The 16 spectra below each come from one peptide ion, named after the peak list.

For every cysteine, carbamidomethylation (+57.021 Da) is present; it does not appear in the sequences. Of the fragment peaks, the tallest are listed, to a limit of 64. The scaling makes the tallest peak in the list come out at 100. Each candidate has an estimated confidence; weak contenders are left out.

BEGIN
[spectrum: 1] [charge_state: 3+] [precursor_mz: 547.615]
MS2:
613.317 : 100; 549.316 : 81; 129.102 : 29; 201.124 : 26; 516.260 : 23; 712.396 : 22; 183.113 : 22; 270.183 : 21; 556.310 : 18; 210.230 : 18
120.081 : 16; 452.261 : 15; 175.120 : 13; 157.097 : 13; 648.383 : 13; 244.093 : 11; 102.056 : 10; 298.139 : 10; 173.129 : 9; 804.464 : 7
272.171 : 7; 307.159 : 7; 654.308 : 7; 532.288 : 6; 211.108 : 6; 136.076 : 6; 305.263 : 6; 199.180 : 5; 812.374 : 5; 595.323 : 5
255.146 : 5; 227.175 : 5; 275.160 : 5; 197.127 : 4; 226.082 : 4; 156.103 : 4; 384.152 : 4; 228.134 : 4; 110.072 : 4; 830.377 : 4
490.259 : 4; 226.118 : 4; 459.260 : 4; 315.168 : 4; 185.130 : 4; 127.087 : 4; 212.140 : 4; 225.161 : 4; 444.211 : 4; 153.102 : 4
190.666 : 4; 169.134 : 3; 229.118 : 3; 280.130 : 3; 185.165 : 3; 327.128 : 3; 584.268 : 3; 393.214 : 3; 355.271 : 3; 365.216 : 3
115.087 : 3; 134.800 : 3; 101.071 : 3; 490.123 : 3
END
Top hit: EVSLNETGVVPPM[+15.9949]PR [90%]
Theoretical neutral mass: 1639.8240 Da | Organism: Cupriavidus necator | Residues the ladder does not order: E1-V2, S3-G8, P12-M13
Peak assignments: 613.317 -> y5, 549.316 -> y5-64, 201.124 -> a2, 516.260 -> y4, 452.261 -> y4-64, 175.120 -> y1, 648.383 -> y6-64, 102.056 -> a1, 298.139 -> b3-18, 272.171 -> y2, 307.159 -> y5^2, 654.308 -> b6-18, 211.108 -> b2-18, 812.374 -> b8-18, 255.146 -> y2-17, 275.160 -> y5-64^2, 830.377 -> b8, 315.168 -> int. SLN, 444.211 -> int. SLNE, 229.118 -> b2

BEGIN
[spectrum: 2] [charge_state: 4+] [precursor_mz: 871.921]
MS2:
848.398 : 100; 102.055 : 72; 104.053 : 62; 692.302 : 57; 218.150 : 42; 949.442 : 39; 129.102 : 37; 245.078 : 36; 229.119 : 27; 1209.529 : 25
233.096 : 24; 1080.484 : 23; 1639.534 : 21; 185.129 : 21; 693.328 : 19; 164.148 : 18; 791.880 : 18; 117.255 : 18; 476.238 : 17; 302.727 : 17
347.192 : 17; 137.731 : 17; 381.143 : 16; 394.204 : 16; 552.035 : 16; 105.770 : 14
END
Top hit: LAEGDIHTRDDLAELAVDELVEMTGVSEEEAK [90%]
Theoretical neutral mass: 3483.6563 Da | Organism: Cupriavidus necator | Residues the ladder does not order: L1-A2, E3-V21, G25-V26, S27-E28, A31-K32
Peak assignments: 848.398 -> y8, 102.055 -> immonium E, 104.053 -> immonium M, 692.302 -> y6, 218.150 -> y2, 949.442 -> y9, 129.102 -> y1-18, 245.078 -> int. DE, 229.119 -> int. DI, 1209.529 -> y11, 233.096 -> int. MT, 1080.484 -> y10, 185.129 -> b2, 476.238 -> y4, 347.192 -> y3

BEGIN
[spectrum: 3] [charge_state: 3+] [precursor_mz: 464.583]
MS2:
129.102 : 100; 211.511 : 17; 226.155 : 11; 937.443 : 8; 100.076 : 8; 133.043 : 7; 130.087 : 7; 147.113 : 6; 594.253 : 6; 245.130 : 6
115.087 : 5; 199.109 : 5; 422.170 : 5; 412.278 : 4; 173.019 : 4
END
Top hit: KTPKPFVTACDK [90%]
Theoretical neutral mass: 1390.7279 Da | Organism: Cupriavidus necator | Residues the ladder does not order: K1-K4, P5-V7, T8-A9, C10-D11
Peak assignments: 129.102 -> y1-18, 937.443 -> y8, 133.043 -> immonium C(cam), 130.087 -> y1-17, 147.113 -> y1, 594.253 -> y5, 422.170 -> y3

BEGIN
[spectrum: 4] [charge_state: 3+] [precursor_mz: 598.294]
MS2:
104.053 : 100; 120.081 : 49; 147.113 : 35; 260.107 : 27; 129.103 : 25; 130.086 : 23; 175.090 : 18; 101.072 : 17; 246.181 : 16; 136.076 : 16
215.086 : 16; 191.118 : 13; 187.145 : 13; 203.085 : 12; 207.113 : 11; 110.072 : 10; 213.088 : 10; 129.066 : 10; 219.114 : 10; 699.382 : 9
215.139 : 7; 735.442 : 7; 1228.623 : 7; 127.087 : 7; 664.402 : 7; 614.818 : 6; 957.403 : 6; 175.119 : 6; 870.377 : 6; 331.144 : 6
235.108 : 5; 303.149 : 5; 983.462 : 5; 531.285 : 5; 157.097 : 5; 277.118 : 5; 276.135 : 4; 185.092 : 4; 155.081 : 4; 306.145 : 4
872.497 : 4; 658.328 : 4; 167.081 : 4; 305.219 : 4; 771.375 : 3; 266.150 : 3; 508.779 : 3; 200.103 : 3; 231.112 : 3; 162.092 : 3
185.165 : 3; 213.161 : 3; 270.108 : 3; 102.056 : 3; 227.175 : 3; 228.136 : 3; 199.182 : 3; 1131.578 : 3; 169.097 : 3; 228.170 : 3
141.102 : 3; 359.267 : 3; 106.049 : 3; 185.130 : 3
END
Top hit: GAMAFSPDGSHAYAALVK [99%]
Theoretical neutral mass: 1791.8614 Da | Residues the ladder does not order: G1-A2, G9-S10, Y13-A15
Peak assignments: 104.053 -> immonium M, 120.081 -> immonium F, 147.113 -> y1, 260.107 -> b3, 129.103 -> y1-18, 130.086 -> y1-17, 175.090 -> int. AM-28, 101.072 -> a2, 246.181 -> y2, 136.076 -> immonium Y, 191.118 -> int. AF-28, 203.085 -> int. AM, 207.113 -> int. FS-28, 110.072 -> immonium H, 213.088 -> int. PD, 129.066 -> b2, 219.114 -> int. AF, 735.442 -> y7, 1228.623 -> y12, 664.402 -> y6, 614.818 -> y12^2, 331.144 -> b4, 235.108 -> int. FS, 303.149 -> a4, 157.097 -> int. SP-28, 185.092 -> int. SP, 306.145 -> int. AFS, 872.497 -> y8, 658.328 -> y13^2, 167.081 -> int. SP-18, 508.779 -> y10^2, 185.165 -> int. LV-28, 213.161 -> int. LV, 270.108 -> int. PDG, 1131.578 -> y11, 228.170 -> y2-18, 359.267 -> y3, 185.130 -> int. AL

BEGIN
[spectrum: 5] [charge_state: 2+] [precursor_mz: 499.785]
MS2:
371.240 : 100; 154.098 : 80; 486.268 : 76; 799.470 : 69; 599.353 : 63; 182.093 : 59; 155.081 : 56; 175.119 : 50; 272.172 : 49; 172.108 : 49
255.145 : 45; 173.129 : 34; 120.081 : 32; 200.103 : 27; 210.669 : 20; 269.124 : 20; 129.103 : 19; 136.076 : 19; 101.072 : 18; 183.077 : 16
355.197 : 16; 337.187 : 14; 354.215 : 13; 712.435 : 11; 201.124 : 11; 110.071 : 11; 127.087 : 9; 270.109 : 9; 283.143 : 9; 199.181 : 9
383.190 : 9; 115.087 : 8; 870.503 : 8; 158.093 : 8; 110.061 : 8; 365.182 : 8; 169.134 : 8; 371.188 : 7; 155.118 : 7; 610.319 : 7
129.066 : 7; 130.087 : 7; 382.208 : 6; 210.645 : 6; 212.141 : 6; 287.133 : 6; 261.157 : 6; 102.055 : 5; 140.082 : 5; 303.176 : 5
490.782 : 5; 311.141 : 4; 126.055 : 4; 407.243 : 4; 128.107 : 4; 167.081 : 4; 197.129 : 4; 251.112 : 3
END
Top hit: QASLLDVPR [99%]
Theoretical neutral mass: 997.5556 Da | Organism: Cupriavidus necator | Residues the ladder does not order: none
Peak assignments: 371.240 -> y3, 486.268 -> y4, 799.470 -> y7, 599.353 -> y5, 182.093 -> b2-18, 175.119 -> y1, 272.172 -> y2, 172.108 -> a2, 255.145 -> y2-17, 173.129 -> int. SL-28, 200.103 -> b2, 269.124 -> b3-18, 101.072 -> a1, 183.077 -> b2-17, 354.215 -> y3-17, 712.435 -> y6, 201.124 -> int. SL, 270.109 -> b3-17, 383.190 -> b4-17, 870.503 -> y8, 158.093 -> y1-17, 169.134 -> int. VP-28, 610.319 -> b6-18, 382.208 -> b4-18, 287.133 -> b3, 490.782 -> parent-18^2, 197.129 -> int. VP

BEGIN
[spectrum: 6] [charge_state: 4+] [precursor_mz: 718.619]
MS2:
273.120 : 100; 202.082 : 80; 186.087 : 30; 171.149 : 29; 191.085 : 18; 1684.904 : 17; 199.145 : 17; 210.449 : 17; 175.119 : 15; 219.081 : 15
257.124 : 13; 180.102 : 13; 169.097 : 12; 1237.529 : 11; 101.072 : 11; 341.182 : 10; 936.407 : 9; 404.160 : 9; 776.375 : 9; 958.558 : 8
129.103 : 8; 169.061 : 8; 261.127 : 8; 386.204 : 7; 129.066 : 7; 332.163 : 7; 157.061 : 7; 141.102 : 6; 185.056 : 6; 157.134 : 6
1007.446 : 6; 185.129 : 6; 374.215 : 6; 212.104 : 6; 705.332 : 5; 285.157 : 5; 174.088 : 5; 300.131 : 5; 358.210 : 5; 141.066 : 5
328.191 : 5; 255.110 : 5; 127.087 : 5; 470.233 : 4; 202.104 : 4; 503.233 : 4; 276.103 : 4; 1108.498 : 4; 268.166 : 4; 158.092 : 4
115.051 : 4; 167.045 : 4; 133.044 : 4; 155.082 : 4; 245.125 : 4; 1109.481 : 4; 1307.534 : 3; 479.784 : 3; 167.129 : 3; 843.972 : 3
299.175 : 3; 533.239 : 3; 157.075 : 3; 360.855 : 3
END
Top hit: SNAIM[+15.9949]AGQVNANPAVTDKDGKPRPFTR [90%]
Theoretical neutral mass: 2870.4457 Da | Organism: Cupriavidus necator | Residues the ladder does not order: S1-N2, A6-N12, P13-D19, G20-T26
Peak assignments: 273.120 -> b3, 202.082 -> b2, 1684.904 -> y15, 175.119 -> y1, 257.124 -> int. AGQ, 101.072 -> immonium Q, 404.160 -> int. M[+15.9949]AGQ, 958.558 -> y8, 386.204 -> b4, 332.163 -> int. AIM[+15.9949], 185.056 -> b2-17, 285.157 -> int. GQV, 174.088 -> a2, 300.131 -> int. NAN, 358.210 -> a4, 255.110 -> b3-18, 276.103 -> int. M[+15.9949]AG, 268.166 -> int. PAV, 158.092 -> y1-17, 245.125 -> a3, 479.784 -> y8^2, 533.239 -> b5

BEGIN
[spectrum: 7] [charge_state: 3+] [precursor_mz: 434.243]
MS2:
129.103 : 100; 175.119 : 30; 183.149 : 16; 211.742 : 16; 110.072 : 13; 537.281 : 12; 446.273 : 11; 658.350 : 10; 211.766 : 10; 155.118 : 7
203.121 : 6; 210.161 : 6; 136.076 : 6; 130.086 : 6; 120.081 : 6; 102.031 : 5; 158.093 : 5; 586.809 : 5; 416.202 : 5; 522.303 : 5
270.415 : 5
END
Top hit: KVMGARPDGTLR [90%]
Theoretical neutral mass: 1299.7081 Da | Organism: Cupriavidus necator | Residues the ladder does not order: M3-R6, P7-D8, G9-L11
Peak assignments: 175.119 -> y1, 537.281 -> y10^2, 446.273 -> y4, 658.350 -> y6, 210.161 -> b2-18, 158.093 -> y1-17, 586.809 -> y11^2

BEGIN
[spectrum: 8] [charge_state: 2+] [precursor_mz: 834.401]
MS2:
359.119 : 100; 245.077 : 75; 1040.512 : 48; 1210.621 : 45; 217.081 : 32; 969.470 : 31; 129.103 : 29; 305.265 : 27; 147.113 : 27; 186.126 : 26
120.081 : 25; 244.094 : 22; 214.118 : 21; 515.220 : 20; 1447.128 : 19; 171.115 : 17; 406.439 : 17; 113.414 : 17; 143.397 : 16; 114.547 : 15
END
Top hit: DENVGIAYGMGLTAEK [90%]
Theoretical neutral mass: 1666.7872 Da | Residues the ladder does not order: D1-E2, G5-I6, Y8-E15
Peak assignments: 359.119 -> b3, 245.077 -> b2, 1040.512 -> y10, 1210.621 -> y12, 217.081 -> a2, 969.470 -> y9, 129.103 -> y1-18, 147.113 -> y1, 244.094 -> int. EN, 214.118 -> int. NV

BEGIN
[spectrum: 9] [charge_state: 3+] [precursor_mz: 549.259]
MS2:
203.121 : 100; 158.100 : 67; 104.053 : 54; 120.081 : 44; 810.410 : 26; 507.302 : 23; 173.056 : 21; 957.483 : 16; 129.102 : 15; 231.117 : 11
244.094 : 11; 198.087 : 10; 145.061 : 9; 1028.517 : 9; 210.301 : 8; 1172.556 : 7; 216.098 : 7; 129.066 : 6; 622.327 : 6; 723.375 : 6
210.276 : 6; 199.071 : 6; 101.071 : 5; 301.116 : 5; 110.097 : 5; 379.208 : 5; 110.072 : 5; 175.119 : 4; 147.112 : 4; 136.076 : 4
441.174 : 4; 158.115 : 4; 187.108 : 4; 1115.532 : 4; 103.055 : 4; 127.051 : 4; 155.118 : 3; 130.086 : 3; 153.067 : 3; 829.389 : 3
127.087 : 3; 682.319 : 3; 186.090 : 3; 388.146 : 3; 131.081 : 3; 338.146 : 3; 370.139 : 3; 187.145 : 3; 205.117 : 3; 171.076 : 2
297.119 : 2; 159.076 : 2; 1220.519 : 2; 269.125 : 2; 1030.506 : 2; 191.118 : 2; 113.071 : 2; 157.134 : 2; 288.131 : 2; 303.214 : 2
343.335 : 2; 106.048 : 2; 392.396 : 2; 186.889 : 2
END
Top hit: MVDGAGSAFSTDGFRK [99%]
Theoretical neutral mass: 1644.7566 Da | Organism: Cupriavidus necator | Residues the ladder does not order: M1-V2, D3-A5, G13-F14
Peak assignments: 203.121 -> a2, 104.053 -> immonium M, 120.081 -> immonium F, 810.410 -> y7, 507.302 -> y4, 173.056 -> int. DG, 957.483 -> y8, 129.102 -> y1-18, 231.117 -> b2, 244.094 -> int. DGA, 198.087 -> int. AGS-18, 145.061 -> int. GS, 1028.517 -> y9, 1172.556 -> y11, 216.098 -> int. AGS, 129.066 -> int. GA, 622.327 -> y5, 723.375 -> y6, 101.071 -> int. GA-28, 301.116 -> int. DGAG, 147.112 -> y1, 1115.532 -> y10, 127.051 -> int. GS-18, 130.086 -> y1-17, 131.081 -> int. SA-28, 159.076 -> int. SA, 303.214 -> y2

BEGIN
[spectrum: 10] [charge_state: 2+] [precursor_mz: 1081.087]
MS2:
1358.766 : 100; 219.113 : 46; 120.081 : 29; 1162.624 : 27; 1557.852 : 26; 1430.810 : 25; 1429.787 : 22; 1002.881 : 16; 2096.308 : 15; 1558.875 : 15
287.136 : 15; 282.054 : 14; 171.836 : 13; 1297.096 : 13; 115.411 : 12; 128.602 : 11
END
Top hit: FAVTNAGAAPVSPTLYLELAR [90%]
Theoretical neutral mass: 2160.1579 Da | Organism: Cupriavidus necator | Residues the ladder does not order: F1-A2, V3-A6, G7-A8, P10-V11, S12-R21
Peak assignments: 1358.766 -> y12, 219.113 -> b2, 120.081 -> immonium F, 1162.624 -> y10, 1557.852 -> y15, 1429.787 -> y13

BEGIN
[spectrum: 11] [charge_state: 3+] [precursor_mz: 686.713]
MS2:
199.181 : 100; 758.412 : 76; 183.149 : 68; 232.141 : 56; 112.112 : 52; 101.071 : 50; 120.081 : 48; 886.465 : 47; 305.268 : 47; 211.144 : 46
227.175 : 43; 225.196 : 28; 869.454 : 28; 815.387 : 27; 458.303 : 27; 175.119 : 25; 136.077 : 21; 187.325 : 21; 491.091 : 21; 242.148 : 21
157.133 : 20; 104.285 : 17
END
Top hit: ILPIYEGTTAIQANDLIGR [90%]
Theoretical neutral mass: 2057.1157 Da | Organism: Cupriavidus necator | Residues the ladder does not order: P3-I11, A13-D15
Peak assignments: 199.181 -> a2, 758.412 -> y7, 183.149 -> int. LP-28, 232.141 -> y2, 101.071 -> immonium Q, 886.465 -> y8, 211.144 -> int. LP, 227.175 -> b2, 869.454 -> y8-17, 458.303 -> y4, 175.119 -> y1, 136.077 -> immonium Y, 242.148 -> int. IQ

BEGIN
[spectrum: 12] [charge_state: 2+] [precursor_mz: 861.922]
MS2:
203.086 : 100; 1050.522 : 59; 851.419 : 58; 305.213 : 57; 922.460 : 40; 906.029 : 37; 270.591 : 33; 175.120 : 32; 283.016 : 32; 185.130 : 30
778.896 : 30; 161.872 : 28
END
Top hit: MALEDIQAPDSYTIR [90%]
Theoretical neutral mass: 1721.8294 Da | Organism: Cupriavidus necator | Residues the ladder does not order: M1-A2, L3-I6, P9-I14
Peak assignments: 203.086 -> b2, 1050.522 -> y9, 851.419 -> y7, 922.460 -> y8, 175.120 -> y1, 185.130 -> int. AL

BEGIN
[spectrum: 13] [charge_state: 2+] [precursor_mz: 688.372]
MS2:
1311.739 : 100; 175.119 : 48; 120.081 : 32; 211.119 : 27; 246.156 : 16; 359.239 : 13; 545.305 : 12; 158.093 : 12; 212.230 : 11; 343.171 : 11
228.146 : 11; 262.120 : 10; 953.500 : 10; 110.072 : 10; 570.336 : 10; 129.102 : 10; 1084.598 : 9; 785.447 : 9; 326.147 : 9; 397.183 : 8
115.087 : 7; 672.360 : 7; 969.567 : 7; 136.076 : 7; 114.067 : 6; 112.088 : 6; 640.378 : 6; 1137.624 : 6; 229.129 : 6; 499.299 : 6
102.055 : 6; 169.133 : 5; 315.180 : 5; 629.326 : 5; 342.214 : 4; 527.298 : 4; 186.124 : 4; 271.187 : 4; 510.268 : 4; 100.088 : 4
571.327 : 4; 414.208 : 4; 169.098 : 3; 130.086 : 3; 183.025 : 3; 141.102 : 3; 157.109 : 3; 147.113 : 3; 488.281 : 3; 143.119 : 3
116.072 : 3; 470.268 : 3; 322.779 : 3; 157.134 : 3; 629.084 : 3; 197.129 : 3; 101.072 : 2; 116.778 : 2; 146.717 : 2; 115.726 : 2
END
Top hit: ARDALLTM[+15.9949]ELAR [99%]
Theoretical neutral mass: 1374.7289 Da | Organism: Cupriavidus necator | Residues the ladder does not order: A1-R2, T7-M8
Peak assignments: 175.119 -> y1, 211.119 -> b2-17, 246.156 -> y2, 359.239 -> y3, 158.093 -> y1-17, 343.171 -> b3, 228.146 -> b2, 953.500 -> b9-64, 1084.598 -> y10-64, 785.447 -> y7-64, 326.147 -> b3-17, 397.183 -> b4-17, 969.567 -> y9-64, 112.088 -> immonium R-17, 640.378 -> b6, 1137.624 -> b11-64, 229.129 -> y2-17, 499.299 -> a5, 102.055 -> immonium E, 315.180 -> a3, 342.214 -> y3-17, 527.298 -> b5, 510.268 -> b5-17, 414.208 -> b4, 157.109 -> y1-18, 488.281 -> y4, 470.268 -> y4-18

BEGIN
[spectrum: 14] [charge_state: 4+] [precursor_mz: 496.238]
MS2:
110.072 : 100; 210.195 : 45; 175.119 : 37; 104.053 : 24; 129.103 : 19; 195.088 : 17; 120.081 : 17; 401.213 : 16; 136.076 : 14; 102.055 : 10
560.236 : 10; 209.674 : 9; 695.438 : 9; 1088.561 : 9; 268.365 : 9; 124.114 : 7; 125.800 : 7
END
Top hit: GHNNHMPAHEEILTPER [90%]
Theoretical neutral mass: 1980.9224 Da | Organism: Cupriavidus necator | Residues the ladder does not order: G1-H2, N3-H5, M6-T14, P15-E16
Peak assignments: 110.072 -> immonium H, 175.119 -> y1, 104.053 -> immonium M, 195.088 -> b2, 401.213 -> y3, 102.055 -> immonium E, 560.236 -> b5

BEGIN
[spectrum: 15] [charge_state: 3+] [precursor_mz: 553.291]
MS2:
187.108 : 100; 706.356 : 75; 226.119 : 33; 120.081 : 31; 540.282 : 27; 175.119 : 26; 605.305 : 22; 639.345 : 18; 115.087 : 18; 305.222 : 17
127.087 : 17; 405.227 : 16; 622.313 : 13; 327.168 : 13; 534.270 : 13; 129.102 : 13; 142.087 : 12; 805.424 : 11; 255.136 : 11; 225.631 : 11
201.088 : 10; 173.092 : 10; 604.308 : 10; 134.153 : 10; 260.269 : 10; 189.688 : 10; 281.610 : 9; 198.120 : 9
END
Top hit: DVPQTVNVVTAEVMR [90%]
Theoretical neutral mass: 1656.8505 Da | Residues the ladder does not order: D1-V8, V13-M14
Peak assignments: 187.108 -> a2, 706.356 -> y6, 226.119 -> int. PQ, 175.119 -> y1, 605.305 -> y5, 639.345 -> int. PQTVNV, 405.227 -> y3, 622.313 -> b6-18, 327.168 -> int. PQT, 534.270 -> y4, 805.424 -> y7, 201.088 -> int. AE, 173.092 -> int. TA

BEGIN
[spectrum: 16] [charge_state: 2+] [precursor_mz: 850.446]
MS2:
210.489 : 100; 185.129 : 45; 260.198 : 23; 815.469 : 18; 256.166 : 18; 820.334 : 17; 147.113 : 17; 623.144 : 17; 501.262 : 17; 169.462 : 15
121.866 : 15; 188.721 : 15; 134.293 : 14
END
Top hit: LAASQGDELAAQAVDIK [90%]
Theoretical neutral mass: 1698.8788 Da | Organism: Cupriavidus necator | Residues the ladder does not order: L1-A2, S4-L9, A10-D15
Peak assignments: 185.129 -> b2, 260.198 -> y2, 815.469 -> y8, 256.166 -> b3, 147.113 -> y1

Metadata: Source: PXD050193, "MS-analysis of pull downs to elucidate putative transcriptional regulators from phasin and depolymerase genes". Sample species: Cupriavidus necator H16. The digest was prepared with trypsin. The measurements were made on Q Exactive HF. Fragment peaks have been charge-reduced to 1+ wherever their charge could be determined.